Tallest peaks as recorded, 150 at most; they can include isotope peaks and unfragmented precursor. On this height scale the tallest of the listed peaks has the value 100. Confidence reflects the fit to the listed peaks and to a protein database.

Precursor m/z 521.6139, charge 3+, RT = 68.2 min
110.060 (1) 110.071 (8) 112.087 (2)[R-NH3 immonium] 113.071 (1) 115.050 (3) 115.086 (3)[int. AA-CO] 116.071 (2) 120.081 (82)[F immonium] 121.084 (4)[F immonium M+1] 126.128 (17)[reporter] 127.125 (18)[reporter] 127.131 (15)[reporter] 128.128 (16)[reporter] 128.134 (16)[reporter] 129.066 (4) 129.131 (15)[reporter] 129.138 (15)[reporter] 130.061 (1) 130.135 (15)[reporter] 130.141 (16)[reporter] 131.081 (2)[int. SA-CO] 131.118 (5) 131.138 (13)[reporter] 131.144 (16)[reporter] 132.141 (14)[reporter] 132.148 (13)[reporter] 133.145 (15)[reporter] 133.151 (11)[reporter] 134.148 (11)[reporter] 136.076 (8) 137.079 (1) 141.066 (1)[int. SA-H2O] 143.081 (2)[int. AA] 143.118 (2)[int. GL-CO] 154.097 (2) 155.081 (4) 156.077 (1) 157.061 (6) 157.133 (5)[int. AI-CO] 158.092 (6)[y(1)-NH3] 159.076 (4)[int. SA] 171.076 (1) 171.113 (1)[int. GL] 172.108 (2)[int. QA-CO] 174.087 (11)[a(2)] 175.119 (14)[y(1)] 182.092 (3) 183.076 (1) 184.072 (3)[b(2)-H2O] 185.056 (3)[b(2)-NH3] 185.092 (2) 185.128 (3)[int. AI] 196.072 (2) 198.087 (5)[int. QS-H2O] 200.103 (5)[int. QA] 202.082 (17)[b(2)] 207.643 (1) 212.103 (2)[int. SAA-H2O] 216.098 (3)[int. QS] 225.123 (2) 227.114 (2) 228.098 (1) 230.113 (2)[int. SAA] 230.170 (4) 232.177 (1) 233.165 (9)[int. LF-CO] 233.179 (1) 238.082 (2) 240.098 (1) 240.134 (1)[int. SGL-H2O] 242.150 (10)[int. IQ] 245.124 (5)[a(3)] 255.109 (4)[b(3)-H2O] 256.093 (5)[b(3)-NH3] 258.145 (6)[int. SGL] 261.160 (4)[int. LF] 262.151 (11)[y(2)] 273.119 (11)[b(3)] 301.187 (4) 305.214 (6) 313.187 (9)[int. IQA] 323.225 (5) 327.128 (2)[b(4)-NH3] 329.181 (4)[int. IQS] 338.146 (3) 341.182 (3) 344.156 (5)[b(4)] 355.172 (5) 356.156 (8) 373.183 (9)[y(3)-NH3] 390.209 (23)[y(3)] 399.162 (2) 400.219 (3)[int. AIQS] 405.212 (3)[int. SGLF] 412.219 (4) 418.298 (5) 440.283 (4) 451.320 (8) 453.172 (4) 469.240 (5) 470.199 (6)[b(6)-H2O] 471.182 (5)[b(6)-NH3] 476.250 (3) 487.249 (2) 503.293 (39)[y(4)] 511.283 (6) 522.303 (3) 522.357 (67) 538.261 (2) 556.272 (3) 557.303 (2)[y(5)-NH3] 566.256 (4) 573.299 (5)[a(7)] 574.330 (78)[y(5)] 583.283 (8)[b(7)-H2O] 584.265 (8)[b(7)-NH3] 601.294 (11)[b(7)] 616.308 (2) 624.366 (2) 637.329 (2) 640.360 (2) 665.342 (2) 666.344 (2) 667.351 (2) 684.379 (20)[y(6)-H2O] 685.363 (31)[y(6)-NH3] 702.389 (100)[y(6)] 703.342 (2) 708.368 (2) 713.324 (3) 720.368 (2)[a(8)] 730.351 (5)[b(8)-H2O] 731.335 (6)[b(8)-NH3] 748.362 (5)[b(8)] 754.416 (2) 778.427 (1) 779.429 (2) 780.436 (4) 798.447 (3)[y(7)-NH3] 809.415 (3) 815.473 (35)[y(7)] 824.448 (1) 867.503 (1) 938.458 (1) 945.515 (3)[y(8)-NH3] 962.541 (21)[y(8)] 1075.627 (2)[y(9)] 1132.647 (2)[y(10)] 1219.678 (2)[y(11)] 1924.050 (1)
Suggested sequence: NSAASGLFIQAIQSR
Conf.: secure, 99%
Elemental formula: C67H111N21O22 | Precursor error: -0.9 ppm | Explained intensity: 78% | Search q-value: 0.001 | Protein match: Huntingtin (Htt, P51111) | Order taken from the database: N1-S2

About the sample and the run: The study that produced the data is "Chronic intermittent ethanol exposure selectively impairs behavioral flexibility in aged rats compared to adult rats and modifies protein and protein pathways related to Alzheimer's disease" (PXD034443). The sample analysed here came from Rattus norvegicus. Experimental condition: material: hippocampus; time: young adult (8 weeks old at start); tmt mix: ethanol gavage and water gavage rats; fraction: 24. Protease: trypsin. Acquisition instrument: Q Exactive HF.